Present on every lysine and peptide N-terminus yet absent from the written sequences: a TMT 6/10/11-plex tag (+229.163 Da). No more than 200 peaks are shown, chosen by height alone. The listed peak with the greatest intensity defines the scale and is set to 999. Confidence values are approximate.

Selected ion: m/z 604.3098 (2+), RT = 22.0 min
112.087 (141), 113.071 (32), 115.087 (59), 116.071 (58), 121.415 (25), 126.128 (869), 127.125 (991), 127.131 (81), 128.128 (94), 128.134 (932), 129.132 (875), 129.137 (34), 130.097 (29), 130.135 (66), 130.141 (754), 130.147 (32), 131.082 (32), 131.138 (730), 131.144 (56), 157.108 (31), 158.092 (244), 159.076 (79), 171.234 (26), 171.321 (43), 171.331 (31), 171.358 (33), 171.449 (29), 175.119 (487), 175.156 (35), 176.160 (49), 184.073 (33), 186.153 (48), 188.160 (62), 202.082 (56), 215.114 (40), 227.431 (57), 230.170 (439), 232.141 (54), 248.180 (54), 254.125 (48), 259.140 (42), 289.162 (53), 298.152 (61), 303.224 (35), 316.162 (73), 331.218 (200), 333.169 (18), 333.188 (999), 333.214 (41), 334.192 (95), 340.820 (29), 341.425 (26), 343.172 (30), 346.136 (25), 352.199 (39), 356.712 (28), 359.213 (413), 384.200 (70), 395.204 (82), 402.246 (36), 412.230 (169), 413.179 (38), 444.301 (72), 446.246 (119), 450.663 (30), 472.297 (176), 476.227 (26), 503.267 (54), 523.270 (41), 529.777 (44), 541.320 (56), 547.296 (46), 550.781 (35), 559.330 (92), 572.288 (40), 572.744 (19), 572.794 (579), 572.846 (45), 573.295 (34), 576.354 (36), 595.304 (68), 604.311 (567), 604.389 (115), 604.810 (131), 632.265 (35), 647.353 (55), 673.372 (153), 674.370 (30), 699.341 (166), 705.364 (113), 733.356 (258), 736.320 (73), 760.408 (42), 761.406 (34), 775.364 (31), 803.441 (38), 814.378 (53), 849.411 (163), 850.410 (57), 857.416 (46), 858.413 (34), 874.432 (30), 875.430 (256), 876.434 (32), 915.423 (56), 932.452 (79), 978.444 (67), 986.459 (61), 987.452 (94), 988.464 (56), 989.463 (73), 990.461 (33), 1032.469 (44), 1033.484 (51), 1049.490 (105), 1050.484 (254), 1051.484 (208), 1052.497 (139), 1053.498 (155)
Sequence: EISNSDGTR
Chance of being right: 0.99
Could also be: nothing close
Formula: C45[13C]4H83N14[15N]O20; Calculated monoisotopic mass: 1206.6043 Da; Error: +0.6 ppm; Share of listed intensity explained: 69%; Bond coverage: 8 of 8; Protein's organism: Homo sapiens; Measured neutral mass: 1206.605 Da
Peak assignments: 175.119 y1, 333.188 y3, 736.320 y7, 849.411 y8, 359.213 b1, 472.297 b2, 559.330 b3, 673.372 b4, 760.408 b5, 875.430 b6, 932.452 b7, 157.108 y1-H2O, 158.092 y1-NH3, 259.140 y2-NH3, 316.162 y3-NH3, 632.265 y6-NH3, 541.320 b3-H2O, 857.416 b6-H2O, 915.423 b7-NH3, 331.218 a1, 444.301 a2, 595.304 prec-H2O++, 604.311 prec++, 131.082 int. GT-CO, 159.076 int. GT, 184.073 int. SN-H2O, 202.082 int. SN, 112.087 imm. R-NH3, 230.170 whole tag, 126.128 reporter, 127.125 reporter, 127.131 reporter, 128.128 reporter, 128.134 reporter, 129.132 reporter, 129.137 reporter, 130.135 reporter, 130.141 reporter, 130.147 reporter, 131.138 reporter, 131.144 reporter, 334.192 y3 isotope, 604.810 prec++ isotope, 674.370 b4 isotope, 761.406 b5 isotope, 850.410 y8 isotope, 858.413 b6-H2O isotope, 876.434 b6 isotope

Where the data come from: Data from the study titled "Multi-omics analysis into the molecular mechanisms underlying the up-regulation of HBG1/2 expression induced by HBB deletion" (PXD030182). The material is from Homo sapiens. Sample details: strain: HUDEP2; material: cells; mixed conditions: wild type and HBB knockout. Enzymatic digestion was performed using trypsin. The spectra come from LTQ Orbitrap, and fragmentation was by HCD.